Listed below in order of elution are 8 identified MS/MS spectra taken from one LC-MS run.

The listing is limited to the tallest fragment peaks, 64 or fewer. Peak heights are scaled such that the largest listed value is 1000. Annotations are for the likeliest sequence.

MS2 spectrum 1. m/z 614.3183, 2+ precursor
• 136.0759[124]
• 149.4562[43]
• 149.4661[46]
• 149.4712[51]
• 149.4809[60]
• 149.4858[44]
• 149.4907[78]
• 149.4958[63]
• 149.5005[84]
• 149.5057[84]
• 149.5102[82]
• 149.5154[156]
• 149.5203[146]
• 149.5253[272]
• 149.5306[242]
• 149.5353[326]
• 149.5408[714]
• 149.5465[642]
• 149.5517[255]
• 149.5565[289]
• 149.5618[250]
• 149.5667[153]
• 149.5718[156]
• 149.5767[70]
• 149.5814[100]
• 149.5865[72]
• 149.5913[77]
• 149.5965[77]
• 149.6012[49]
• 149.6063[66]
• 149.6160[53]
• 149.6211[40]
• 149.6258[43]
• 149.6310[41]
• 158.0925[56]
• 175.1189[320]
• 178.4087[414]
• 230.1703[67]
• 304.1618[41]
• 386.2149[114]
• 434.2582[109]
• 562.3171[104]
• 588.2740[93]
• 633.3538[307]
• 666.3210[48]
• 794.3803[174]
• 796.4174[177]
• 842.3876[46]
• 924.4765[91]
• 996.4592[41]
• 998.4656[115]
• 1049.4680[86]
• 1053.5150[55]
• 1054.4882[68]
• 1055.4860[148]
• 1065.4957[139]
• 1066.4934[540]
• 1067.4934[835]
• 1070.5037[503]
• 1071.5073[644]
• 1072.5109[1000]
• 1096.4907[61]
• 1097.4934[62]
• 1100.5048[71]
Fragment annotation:
y1 +R 175.1189
y2 +E 304.1618
y5 +AYQ 666.3210
y6 +Q 794.3803
b1 +(+304.21)-E 434.2582
b2 +Q 562.3171
b3 +A 633.3538
b4 +Y 796.4174
b5 +Q 924.4765
b6 +E 1053.5150
y1-NH3 158.0925
Y immonium 136.0759
Proposed sequence: (+304.21)-EQAYQER [90%]
Protein's organism: Homo sapiens
Neutral mass: 1226.622 Da

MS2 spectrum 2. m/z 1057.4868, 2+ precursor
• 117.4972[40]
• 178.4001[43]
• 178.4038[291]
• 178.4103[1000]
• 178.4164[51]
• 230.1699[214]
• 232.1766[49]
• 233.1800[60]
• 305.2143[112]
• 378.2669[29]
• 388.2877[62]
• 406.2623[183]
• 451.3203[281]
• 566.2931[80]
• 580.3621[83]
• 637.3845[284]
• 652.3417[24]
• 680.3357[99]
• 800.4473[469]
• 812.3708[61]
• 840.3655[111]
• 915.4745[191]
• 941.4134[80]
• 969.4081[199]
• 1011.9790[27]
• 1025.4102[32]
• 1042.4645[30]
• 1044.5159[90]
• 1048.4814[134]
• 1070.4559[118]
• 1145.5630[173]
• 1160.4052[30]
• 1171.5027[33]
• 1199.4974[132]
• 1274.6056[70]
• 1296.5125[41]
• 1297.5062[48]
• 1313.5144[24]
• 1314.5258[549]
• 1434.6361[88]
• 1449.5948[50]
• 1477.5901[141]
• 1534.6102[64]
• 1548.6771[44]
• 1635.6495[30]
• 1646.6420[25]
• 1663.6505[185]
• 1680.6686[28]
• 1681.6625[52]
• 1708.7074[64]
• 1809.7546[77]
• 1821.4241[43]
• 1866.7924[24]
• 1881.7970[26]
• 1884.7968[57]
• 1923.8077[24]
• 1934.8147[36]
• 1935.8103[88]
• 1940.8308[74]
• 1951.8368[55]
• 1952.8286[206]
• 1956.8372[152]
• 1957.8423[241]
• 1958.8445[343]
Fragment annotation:
y1 +K(+304.21) 451.3203
y2 +E 580.3621
y3 +G 637.3845
y4 +Y 800.4473
y5 +D 915.4745
y6 +E 1044.5159
y7 +T 1145.5630
y8 +E 1274.6056
y9 +C(+57.02) 1434.6361
y10 +N 1548.6771
y11 +C(+57.02) 1708.7074
b1 +(+304.21)-T 406.2623
b2 +C(+57.02) 566.2931
b3 +N 680.3357
b4 +C(+57.02) 840.3655
b5 +E 969.4081
b6 +T 1070.4559
b7 +E 1199.4974
b8 +D 1314.5258
b9 +Y 1477.5901
b10 +G 1534.6102
b11 +E 1663.6505
b8-H2O 1296.5125
b8-NH3 1297.5062
a1 378.2669
a3 652.3417
a4 812.3708
a5 941.4134
a6 1042.4645
a7 1171.5027
a9 1449.5948
a11 1635.6495
precursor-H2O++ 1048.4814
intact tag 305.2143
Proposed sequence: (+304.21)-TC(+57.02)NC(+57.02)ETEDYGEK(+304.21) [99%]
Protein's organism: Homo sapiens
Neutral mass: 2112.959 Da

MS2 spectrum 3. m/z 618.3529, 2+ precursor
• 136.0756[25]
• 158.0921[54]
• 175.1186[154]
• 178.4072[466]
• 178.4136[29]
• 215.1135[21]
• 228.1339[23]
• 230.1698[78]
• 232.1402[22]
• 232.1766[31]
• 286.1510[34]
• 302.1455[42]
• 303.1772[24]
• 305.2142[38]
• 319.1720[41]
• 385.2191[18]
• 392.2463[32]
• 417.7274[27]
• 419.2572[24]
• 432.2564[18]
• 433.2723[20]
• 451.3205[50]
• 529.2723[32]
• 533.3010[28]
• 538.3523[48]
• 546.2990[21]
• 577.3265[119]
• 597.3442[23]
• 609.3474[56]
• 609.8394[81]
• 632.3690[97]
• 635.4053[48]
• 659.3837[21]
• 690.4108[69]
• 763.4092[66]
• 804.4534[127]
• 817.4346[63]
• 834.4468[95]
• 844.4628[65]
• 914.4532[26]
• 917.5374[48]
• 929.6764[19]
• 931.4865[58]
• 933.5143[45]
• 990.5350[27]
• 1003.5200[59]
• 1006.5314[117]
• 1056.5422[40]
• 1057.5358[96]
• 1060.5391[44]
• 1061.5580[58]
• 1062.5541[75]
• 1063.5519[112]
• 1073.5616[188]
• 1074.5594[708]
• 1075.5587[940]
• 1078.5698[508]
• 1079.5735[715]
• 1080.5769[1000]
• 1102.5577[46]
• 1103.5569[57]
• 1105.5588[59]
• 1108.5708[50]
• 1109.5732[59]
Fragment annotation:
y1 +R 175.1186
y2 +G 232.1402
y3 +S 319.1720
y4 +L 432.2564
y5 +N 546.2990
y6 +L 659.3837
y8 +GQ 844.4628
b1 +(+304.21)-S 392.2463
b3 +GQ 577.3265
b4 +L 690.4108
b5 +N 804.4534
b6 +L 917.5374
y1-NH3 158.0921
y2-NH3 215.1135
y3-NH3 302.1455
y5-NH3 529.2723
y7-H2O++ 385.2191
precursor-H2O++ 609.3474
precursor-NH3++ 609.8394
intact tag 305.2142
Proposed sequence: (+304.21)-SGQLNLSGR [90%]
Protein's organism: Homo sapiens
Neutral mass: 1234.691 Da

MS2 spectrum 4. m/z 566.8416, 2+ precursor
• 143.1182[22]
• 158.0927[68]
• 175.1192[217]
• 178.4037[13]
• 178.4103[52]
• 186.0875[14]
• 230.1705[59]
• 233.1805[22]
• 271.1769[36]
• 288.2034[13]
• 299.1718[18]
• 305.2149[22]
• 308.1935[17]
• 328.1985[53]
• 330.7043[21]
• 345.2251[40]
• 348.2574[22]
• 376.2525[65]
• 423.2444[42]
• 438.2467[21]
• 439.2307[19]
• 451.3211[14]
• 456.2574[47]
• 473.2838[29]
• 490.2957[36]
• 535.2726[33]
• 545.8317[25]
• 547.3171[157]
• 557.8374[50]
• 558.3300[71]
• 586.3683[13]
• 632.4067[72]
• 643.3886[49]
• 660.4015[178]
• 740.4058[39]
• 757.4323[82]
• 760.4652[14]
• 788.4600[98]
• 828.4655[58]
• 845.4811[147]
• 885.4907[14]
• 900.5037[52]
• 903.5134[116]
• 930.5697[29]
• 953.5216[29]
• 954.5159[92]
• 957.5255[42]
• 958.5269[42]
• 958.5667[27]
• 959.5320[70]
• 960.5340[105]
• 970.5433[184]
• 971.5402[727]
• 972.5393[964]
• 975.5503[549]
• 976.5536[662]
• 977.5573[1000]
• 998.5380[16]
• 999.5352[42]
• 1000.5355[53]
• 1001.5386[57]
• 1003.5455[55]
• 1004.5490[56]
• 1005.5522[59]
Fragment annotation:
y1 +R 175.1192
y2 +L 288.2034
y3 +G 345.2251
y4 +Q 473.2838
y5 +I 586.3683
y6 +G 643.3886
y7 +N 757.4323
b1 +(+304.21)-A 376.2525
b2 +N 490.2957
b3 +G 547.3171
b4 +I 660.4015
b5 +Q 788.4600
b6 +G 845.4811
b7 +L 958.5667
y1-NH3 158.0927
y2-NH3 271.1769
y3-NH3 328.1985
y4-NH3 456.2574
y7-NH3 740.4058
a1 348.2574
a4 632.4067
a5 760.4652
a7 930.5697
precursor-H2O++ 557.8374
precursor-NH3++ 558.3300
GIQ internal 299.1718
intact tag 305.2149
Proposed sequence: (+304.21)-ANGIQGLR [99%]
Protein's organism: Homo sapiens
Neutral mass: 1131.669 Da

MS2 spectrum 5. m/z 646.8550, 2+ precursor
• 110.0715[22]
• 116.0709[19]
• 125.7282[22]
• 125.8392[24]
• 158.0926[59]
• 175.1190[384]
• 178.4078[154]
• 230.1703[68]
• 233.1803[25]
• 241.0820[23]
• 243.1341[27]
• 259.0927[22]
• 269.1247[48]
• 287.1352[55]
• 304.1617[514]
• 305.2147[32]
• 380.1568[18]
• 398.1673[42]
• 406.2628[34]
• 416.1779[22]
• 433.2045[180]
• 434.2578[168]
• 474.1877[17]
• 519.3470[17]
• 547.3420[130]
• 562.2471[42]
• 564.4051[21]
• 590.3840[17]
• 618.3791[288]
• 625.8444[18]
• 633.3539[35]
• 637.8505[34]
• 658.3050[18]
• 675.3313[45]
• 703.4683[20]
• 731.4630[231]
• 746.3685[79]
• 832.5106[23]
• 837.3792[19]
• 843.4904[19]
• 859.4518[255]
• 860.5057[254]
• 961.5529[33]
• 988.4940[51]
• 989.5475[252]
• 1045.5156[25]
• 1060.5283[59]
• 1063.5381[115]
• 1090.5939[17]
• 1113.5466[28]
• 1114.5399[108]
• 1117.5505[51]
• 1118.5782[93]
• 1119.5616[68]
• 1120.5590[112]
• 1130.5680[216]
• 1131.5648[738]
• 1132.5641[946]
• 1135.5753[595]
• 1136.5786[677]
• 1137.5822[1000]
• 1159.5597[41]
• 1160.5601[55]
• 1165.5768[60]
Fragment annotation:
y1 +R 175.1190
y2 +E 304.1617
y3 +E 433.2045
y4 +E 562.2471
y5 +L 675.3313
y6 +A 746.3685
y7 +L 859.4518
b1 +(+304.21)-E 434.2578
b2 +L 547.3420
b3 +A 618.3791
b4 +L 731.4630
b5 +E 860.5057
b6 +E 989.5475
y1-NH3 158.0926
y2-NH3 287.1352
y3-NH3 416.1779
y5-NH3 658.3050
a1 406.2628
a2 519.3470
a3 590.3840
a4 703.4683
a5 832.5106
a6 961.5529
precursor-H2O++ 637.8505
intact tag 305.2147
Proposed sequence: (+304.21)-ELALEEER [99%]
Protein's organism: Homo sapiens
Neutral mass: 1291.695 Da

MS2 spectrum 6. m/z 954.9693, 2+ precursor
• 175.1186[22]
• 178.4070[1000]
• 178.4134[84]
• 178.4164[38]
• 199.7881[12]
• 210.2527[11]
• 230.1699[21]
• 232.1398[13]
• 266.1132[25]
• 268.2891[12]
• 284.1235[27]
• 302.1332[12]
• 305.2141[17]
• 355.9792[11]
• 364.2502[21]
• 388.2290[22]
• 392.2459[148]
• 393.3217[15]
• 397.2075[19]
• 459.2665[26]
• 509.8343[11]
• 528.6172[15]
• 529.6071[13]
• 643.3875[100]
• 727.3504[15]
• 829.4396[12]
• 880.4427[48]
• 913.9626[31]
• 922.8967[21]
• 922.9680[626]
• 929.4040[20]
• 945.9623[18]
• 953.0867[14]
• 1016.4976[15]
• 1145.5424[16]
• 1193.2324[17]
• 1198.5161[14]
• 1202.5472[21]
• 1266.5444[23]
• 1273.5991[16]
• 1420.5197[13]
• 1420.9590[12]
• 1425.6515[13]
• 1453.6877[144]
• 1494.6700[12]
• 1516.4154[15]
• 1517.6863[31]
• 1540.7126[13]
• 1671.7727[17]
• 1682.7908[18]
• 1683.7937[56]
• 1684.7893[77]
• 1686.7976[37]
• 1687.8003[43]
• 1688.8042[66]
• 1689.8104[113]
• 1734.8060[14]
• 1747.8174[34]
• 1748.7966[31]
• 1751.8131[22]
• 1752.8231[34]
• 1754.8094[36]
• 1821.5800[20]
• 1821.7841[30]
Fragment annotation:
y1 +R 175.1186
y2 +G 232.1398
y4 +GV 388.2290
y5 +A 459.2665
y7 +LA 643.3875
y10 +EED 1016.4976
y11 +E 1145.5424
y12 +Q 1273.5991
y14 +PM(+15.99) 1517.6863
b1 +(+304.21)-S 392.2459
b8 1266.5444
b14 1734.8060
y14-CH4SO 1453.6877
b5-CH4SO 829.4396
b8-CH4SO 1202.5472
a1 364.2502
precursor-CH4SO++ 922.9680
precursor-H2O++ 945.9623
intact tag 305.2141
Proposed sequence: (+304.21)-SPM(+15.99)QEEEDLAAGVGR [90%]
Protein's organism: Homo sapiens
Neutral mass: 1907.924 Da

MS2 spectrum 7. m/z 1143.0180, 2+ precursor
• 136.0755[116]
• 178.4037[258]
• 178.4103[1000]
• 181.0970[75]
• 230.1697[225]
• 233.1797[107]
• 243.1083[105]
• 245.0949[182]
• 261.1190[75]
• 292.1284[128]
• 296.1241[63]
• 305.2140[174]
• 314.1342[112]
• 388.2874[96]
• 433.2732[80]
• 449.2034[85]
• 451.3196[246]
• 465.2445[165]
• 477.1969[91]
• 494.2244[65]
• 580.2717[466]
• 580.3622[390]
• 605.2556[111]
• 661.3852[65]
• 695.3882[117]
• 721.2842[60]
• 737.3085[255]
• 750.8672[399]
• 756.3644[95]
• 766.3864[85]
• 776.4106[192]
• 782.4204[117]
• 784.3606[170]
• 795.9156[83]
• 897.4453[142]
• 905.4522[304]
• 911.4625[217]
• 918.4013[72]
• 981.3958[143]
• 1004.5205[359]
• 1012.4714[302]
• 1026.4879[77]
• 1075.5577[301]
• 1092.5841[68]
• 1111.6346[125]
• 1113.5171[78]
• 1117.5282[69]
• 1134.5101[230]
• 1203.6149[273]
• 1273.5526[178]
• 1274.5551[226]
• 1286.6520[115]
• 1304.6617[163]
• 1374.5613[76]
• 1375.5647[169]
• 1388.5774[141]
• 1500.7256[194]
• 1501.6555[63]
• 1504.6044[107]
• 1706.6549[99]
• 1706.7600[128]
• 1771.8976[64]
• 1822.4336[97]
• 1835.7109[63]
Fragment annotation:
y1 +K(+304.21) 451.3196
y2 +E 580.3622
y3 +D 695.3882
y4 +S 782.4204
y5 +E 911.4625
y6 +D 1026.4879
y7 +S 1113.5171
y8 +C(+57.02) 1273.5526
y9 +D 1388.5774
y10 +L 1501.6555
b1 +(+304.21)-C(+57.02) 465.2445
b2 +D 580.2717
b4 +GF 784.3606
b5 +L 897.4453
b6 +D 1012.4714
b9 +C(+57.02)SD 1374.5613
a4 756.3644
intact tag 305.2140
y8 isotope 1274.5551
Proposed sequence: (+304.21)-C(+57.02)DGFLDC(+57.02)SDESDEK(+304.21) [99%]
Protein's organism: Homo sapiens
Neutral mass: 2284.021 Da

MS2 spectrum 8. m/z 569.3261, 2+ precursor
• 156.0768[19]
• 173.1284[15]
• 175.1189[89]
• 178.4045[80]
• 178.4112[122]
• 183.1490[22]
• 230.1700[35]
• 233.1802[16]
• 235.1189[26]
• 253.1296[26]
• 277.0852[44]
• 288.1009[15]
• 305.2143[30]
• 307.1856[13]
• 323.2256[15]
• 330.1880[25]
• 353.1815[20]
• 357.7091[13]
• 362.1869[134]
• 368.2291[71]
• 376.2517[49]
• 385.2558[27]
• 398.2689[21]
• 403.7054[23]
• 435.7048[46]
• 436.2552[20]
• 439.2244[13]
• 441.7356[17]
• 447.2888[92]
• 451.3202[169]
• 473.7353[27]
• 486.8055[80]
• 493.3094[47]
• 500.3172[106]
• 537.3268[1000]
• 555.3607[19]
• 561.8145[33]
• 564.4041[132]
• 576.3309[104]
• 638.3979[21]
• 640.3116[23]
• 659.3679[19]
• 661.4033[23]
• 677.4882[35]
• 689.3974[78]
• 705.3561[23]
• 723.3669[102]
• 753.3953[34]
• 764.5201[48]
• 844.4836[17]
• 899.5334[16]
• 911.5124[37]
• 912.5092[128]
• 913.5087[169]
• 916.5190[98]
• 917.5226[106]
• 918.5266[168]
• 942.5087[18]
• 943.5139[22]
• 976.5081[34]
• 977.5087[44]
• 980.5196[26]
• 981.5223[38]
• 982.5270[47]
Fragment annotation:
y1 +R 175.1189
y3 +PI 385.2558
y5 +GI 555.3607
b1 +(+304.21)-M 436.2552
b3 +M(+15.99)G 640.3116
b4 +I 753.3953
y3-NH3 368.2291
y6-CH4SO 638.3979
b4-CH4SO 689.3974
b6-CH4SO 899.5334
precursor-CH4SO++ 537.3268
intact tag 305.2143
Proposed sequence: (+304.21)-MM(+15.99)GIPIR [85%]; alternatively (+304.21)-M(+15.99)MGIPIR [5%]
These differ only in where the modification sits.
Protein's organism: Homo sapiens
Neutral mass: 1136.638 Da

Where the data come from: The sample is from Homo sapiens. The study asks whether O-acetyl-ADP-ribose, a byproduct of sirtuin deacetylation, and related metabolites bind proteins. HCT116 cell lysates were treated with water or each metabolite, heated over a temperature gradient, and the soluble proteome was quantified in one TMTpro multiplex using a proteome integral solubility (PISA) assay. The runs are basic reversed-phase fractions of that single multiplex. Protease: trypsin. Spectra were acquired by HCD fragmentation; the instrument was Orbitrap Fusion Lumos.